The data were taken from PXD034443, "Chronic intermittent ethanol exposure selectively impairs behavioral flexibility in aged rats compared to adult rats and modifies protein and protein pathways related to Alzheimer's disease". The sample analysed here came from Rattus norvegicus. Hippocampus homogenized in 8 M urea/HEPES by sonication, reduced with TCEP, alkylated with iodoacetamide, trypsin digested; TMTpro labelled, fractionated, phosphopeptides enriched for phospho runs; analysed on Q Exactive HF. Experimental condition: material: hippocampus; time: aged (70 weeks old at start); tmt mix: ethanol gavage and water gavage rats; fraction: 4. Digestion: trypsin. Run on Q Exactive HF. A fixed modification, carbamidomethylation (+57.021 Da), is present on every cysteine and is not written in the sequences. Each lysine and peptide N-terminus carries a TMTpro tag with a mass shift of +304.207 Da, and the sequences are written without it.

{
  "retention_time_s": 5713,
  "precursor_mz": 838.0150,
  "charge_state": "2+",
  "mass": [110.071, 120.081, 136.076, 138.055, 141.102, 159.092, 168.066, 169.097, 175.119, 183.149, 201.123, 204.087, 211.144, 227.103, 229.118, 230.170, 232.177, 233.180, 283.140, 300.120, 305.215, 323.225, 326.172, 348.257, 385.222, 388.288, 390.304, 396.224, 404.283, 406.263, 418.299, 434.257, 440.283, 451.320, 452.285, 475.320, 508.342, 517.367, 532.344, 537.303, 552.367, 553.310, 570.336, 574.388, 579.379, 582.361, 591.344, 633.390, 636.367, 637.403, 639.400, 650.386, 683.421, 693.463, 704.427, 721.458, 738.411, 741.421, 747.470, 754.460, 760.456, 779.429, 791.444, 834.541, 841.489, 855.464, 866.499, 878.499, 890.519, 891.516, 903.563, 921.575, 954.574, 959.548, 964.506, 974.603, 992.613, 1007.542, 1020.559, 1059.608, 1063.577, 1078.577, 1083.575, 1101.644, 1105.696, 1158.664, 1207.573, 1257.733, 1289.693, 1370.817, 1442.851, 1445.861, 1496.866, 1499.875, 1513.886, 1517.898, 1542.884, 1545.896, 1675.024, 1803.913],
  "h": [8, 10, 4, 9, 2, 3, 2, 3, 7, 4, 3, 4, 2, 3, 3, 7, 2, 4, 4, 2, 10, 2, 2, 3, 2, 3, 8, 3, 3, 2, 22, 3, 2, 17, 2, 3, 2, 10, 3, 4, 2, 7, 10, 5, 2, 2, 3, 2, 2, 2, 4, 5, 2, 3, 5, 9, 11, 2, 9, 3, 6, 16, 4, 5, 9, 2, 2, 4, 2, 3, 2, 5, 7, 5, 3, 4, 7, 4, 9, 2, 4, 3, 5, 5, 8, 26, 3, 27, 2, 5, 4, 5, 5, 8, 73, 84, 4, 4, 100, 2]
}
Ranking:
1) LVGFISAIPANIR [99%]
Organism: Rattus norvegicus; Residues whose order the peaks leave open: P9-I12
Fragment matches: 1675.024 -> parent | 1257.733 -> y12 | 1158.664 -> y11 | 418.299 -> b1 | 570.336 -> y5 | 120.081 -> F immonium | 305.215 -> whole tag | 517.367 -> b2 | 841.489 -> y8 | 721.458 -> b4 | 390.304 -> a1 | 1105.696 -> b8 | 175.119 -> y1 | 992.613 -> b7 | 553.310 -> y5-NH3 | 954.574 -> y9 | 834.541 -> b5 | 574.388 -> b3 | 1101.644 -> y10 | 921.575 -> b6 | 283.140 -> int. PAN | 974.603 -> b7-H2O | 693.463 -> a4 | 396.224 -> int. IPAN | 754.460 -> y7 | 683.421 -> y6 | 385.222 -> y3-NH3 | 903.563 -> b6-H2O